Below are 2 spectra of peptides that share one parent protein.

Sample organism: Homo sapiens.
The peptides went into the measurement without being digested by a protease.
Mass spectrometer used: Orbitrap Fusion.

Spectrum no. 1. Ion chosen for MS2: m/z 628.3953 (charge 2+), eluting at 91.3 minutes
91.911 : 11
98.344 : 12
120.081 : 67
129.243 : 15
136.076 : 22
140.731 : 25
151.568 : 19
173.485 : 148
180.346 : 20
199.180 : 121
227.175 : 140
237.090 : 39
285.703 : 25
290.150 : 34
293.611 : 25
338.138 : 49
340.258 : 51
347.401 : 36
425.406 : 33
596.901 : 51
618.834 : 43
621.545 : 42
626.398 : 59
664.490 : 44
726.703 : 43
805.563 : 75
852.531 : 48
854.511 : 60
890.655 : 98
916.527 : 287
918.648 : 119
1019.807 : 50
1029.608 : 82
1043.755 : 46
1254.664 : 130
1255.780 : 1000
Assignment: LLLPRVLLTM[Oxidation]A (prob. 99%)
Interpreted peaks:
m/z 1255.780: parent
m/z 916.527: y8
m/z 227.175: b2
m/z 199.180: a2
m/z 918.648: b8
m/z 890.655: a8
m/z 1029.608: y9
m/z 805.563: b7
m/z 340.258: b3
m/z 338.138: y3
m/z 852.531: y8-64
m/z 237.090: y2

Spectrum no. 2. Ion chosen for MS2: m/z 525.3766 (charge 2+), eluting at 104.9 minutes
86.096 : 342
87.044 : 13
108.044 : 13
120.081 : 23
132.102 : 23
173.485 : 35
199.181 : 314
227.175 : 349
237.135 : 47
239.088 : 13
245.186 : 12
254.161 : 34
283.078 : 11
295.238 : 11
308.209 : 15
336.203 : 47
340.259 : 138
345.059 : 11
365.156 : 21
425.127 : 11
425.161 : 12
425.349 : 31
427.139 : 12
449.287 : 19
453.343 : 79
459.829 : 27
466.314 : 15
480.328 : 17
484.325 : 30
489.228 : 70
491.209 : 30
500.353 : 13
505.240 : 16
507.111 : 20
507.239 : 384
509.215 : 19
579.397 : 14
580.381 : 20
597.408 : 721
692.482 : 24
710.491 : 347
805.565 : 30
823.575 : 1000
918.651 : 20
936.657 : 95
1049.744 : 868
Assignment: LLLLPRVLL (prob. 90%); else IILLPIRVL (prob. 10%)
Interpreted peaks (first sequence):
m/z 823.575: y7
m/z 1049.744: parent
m/z 597.408: y5
m/z 227.175: b2
m/z 710.491: y6
m/z 86.096: L/I immonium
m/z 199.181: a2
m/z 340.259: b3
m/z 936.657: y8
m/z 453.343: b4
m/z 254.161: int. PR
m/z 425.349: a4
m/z 805.565: b7
m/z 459.829: b8^2
m/z 132.102: y1
m/z 580.381: y5-17
m/z 918.651: b8
m/z 480.328: int. LLPR
m/z 466.314: int. LPRV
m/z 500.353: y4
m/z 245.186: y2

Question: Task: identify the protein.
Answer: Protein CutA (CUTA, O60888).

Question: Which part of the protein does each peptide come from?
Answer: LLLLPRVLL (34-42), LLLPRVLLTMA (35-45).

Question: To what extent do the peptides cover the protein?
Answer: Of 179 residues, they cover 12 (7%).